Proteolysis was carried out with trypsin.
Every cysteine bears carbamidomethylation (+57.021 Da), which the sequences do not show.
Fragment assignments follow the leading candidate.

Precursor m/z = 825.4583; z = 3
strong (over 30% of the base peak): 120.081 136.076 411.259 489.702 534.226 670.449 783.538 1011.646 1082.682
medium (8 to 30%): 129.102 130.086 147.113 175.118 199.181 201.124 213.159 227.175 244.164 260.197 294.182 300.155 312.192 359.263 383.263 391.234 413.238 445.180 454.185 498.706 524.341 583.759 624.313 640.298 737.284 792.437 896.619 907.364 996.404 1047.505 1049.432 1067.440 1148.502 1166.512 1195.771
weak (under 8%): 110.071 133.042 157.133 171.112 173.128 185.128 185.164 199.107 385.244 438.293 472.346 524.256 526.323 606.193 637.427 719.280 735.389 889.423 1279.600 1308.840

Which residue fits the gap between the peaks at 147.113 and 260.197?
Gap: 113.084 | Match: leucine or isoleucine (L/I) | Residue mass: 113.084

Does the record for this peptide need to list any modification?
No.

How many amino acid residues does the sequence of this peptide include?
Its length is 23 residues.

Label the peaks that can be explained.
ion	m/z
immonium F	120.081
y1-H2O	129.102
y1-NH3	130.086
immonium C(cam)	133.042
y1	147.113
internal LA-CO	157.133
internal AV	171.112
internal SI-CO	173.128
internal LA	185.128
internal VL-CO	185.164
internal PT	199.107
internal LL-CO	199.181
internal SI	201.124
internal VL	213.159
internal LL	227.175
y2	260.197
internal LPT-H2O	294.182
internal LAD	300.155
internal LPT	312.192
y3	359.263
y7-H2O^2+	383.263
internal PTLV	411.259
internal LLAD	413.238
y4	472.346
internal PTLVI	524.341
b5-H2O	606.193
y6	670.449
b6-H2O	719.280
b6	737.284
y7	783.538
y8	896.619
b8-H2O	907.364
b9	996.404
y9	1011.646
b10-H2O	1049.432
b10	1067.440
y10	1082.682
b11-H2O	1148.502
b11	1166.512
y11	1195.771
b12	1279.600
y12	1308.840

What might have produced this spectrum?
  FDCNSISTAAVLLADILPTLVIK, 0.99

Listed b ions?
b6, b9, b10, b11 and b12.